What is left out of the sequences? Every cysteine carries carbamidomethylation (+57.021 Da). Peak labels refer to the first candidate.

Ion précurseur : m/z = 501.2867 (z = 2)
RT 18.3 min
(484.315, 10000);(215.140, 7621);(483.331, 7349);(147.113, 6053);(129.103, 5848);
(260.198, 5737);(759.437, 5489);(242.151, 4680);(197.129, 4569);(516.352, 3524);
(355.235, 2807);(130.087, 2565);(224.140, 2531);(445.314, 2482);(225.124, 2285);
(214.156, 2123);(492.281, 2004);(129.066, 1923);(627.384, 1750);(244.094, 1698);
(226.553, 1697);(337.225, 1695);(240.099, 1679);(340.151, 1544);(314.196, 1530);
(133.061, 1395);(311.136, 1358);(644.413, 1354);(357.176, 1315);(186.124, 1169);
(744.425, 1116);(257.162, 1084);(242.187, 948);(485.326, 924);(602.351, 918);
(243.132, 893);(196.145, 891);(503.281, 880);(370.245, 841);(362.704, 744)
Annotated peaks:
* 147.113 = y1
* 260.198 = y2
* 445.314 = y4
* 516.352 = y5
* 644.413 = y6
* 759.437 = y7
* 243.132 = b2
* 129.103 = y1-H2O
* 130.087 = y1-NH3
* 242.187 = y2-H2O
* 627.384 = y6-NH3
* 314.196 = y6-NH3²⁺
* 225.124 = b2-H2O
* 340.151 = b3-H2O
* 215.140 = a2
* 492.281 = precursor-H2O²⁺
* 129.066 = int(AG)
* 186.124 = int(GK)
* 244.094 = int(DQ)
* 257.162 = int(AGK)
* 357.176 = int(LDQ)
* 370.245 = int(AGKL)
Leading candidate: ELDQAGKLK (confidence 50%); alternatively ELDQAGKIK (confidence 50%)
Observed mass: 1000.559 Da

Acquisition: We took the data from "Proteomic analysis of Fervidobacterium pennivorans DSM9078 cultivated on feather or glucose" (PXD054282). The biological material was derived from Fervidobacterium pennivorans DSM 9078. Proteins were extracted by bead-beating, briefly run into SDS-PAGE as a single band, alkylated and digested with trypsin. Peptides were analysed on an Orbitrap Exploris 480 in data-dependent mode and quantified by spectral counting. Experimental condition: strain: DSM 9078; genome: CP003260. The protease here was trypsin. The mass spectrometer used for acquisition was Orbitrap Exploris 480.